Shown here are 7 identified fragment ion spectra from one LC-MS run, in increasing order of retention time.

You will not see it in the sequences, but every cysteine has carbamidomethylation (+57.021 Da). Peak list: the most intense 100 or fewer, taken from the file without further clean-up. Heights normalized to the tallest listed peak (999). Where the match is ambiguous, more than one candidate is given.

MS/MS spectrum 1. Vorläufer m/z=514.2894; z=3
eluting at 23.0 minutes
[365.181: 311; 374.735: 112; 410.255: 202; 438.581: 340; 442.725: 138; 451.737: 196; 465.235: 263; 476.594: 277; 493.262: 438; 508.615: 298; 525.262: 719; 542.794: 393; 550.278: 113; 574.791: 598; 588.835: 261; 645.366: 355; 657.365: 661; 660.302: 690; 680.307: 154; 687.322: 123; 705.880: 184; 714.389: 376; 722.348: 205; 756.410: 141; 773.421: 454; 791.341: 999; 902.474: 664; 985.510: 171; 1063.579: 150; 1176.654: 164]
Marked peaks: y6++ at 374.735, y7++ at 410.255, y11+++ at 438.581, y12+++ at 476.594, precursor-NH3+++ at 508.615, y10++ at 588.835, y11++ at 657.365, y12-NH3++ at 705.880, y12++ at 714.389, b6 at 722.348, y9 at 1063.579, y10 at 1176.654
Plausible peptides:
1. INHLEDANKVFLK (0.99)
Cleavages seen: 6 of 12

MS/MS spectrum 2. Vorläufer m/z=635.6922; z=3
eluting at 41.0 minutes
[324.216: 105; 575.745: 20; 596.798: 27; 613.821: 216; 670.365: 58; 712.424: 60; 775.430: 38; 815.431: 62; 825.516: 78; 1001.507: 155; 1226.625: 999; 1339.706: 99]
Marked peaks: y9++ at 613.821, y10++ at 670.365, y12++ at 775.430, y6 at 815.431, y7 at 1001.507, y9 at 1226.625, y10 at 1339.706
Plausible peptides:
1. ELLPIIPQWTFEYKK (0.90)
Cleavages seen: 5 of 14

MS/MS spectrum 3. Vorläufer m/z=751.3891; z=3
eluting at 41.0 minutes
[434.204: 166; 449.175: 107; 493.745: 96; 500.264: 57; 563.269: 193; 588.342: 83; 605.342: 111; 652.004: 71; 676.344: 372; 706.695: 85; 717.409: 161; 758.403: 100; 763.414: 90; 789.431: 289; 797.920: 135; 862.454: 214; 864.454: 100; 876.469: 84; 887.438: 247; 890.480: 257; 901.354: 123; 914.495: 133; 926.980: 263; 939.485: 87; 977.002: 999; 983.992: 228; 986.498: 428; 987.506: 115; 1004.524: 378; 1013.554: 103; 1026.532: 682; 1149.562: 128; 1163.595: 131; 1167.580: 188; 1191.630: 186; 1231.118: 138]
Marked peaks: b4 at 449.175, b9++ at 493.745, y5 at 563.269, y6 at 676.344, y7 at 789.431, b8 at 887.438, y8 at 890.480, b9 at 986.498, b9 isotope at 987.506, y9 at 1004.524, y10-H2O at 1149.562, y10 at 1167.580
Plausible peptides:
1. SM[Oxidation]DVKPNVVVYNTLLEAMGR (0.90)
Cleavages seen: 9 of 19
Protein: Pentatricopeptide repeat-containing protein At5g46580, chloroplastic (At5g46580, Q9LS25)

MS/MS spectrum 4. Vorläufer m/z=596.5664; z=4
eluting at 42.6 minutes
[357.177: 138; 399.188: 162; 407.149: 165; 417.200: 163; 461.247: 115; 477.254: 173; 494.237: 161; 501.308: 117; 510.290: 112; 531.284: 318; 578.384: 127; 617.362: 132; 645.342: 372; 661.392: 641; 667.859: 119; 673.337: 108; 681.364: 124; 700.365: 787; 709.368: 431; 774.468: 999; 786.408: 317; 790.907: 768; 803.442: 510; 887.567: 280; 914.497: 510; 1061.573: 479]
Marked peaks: internal ELN at 357.177, b4 at 477.254, internal HELN at 494.237, y4 at 510.290, y8++ at 531.284, y10++ at 645.342, y11-H2O++ at 700.365, y11++ at 709.368, y6 at 786.408, y12++ at 790.907, b7 at 803.442, y7 at 914.497, y8 at 1061.573
Plausible peptides:
1. LPHELNVYQDIFKEFYLSK (0.90)
Cleavages seen: 8 of 18

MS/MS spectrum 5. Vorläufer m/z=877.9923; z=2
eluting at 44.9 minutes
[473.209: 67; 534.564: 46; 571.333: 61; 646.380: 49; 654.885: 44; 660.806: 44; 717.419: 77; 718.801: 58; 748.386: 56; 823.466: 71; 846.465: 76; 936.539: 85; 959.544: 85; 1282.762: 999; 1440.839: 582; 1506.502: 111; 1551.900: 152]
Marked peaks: b4 at 473.209, y6 at 646.380, y7 at 717.419, y8 at 846.465, y9 at 959.544, y12 at 1282.762, y14 at 1440.839
Plausible peptides:
1. WQGTPLLLEAGELISK (0.90)
Cleavages seen: 6 of 15

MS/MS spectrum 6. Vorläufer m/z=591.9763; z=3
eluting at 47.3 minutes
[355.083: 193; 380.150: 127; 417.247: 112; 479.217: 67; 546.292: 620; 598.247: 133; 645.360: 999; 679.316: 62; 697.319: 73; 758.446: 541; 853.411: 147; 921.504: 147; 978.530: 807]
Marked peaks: y3 at 417.247, internal SYEV at 479.217, y4 at 546.292, b5 at 598.247, y5 at 645.360, b6-H2O at 679.316, b6 at 697.319, y6 at 758.446, b8 at 853.411, y7 at 921.504, y8 at 978.530
Plausible peptides:
1. FASYEVVGYLVEELR (0.99)
Cleavages seen: 8 of 14

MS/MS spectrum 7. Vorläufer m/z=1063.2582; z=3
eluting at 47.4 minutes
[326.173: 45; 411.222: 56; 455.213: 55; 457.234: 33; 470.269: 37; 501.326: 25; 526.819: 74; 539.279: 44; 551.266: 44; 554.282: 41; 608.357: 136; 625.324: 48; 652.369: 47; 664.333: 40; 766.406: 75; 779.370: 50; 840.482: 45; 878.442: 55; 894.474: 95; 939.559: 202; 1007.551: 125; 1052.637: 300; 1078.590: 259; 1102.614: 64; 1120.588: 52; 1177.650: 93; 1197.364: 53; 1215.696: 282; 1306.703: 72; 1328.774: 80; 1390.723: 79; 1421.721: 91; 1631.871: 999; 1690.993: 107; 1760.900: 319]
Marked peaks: internal VEP at 326.173, y3 at 411.222, internal EPID at 455.213, b8++ at 470.269, b9++ at 526.819, y4 at 539.279, internal PIDEV at 554.282, b10++ at 608.357, y5 at 652.369, y6 at 766.406, b7 at 840.482, y7 at 894.474, b8 at 939.559, y8 at 1007.551, b9 at 1052.637, y9 at 1078.590, y10 at 1177.650, b10 at 1215.696, y11 at 1306.703, b11 at 1328.774, y12 at 1421.721, y14 at 1631.871, y15 at 1760.900
Plausible peptides:
1. LIQKDIEVLYLVEPIDEVAIQNLQTYK (0.99)
Cleavages seen: 17 of 26

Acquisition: The sample analysed here came from Arabidopsis thaliana. The sample: material: rosette leaf, StrepTactin affinity eluate. Proteins were digested with trypsin. Mass spectrometer used: Q Exactive.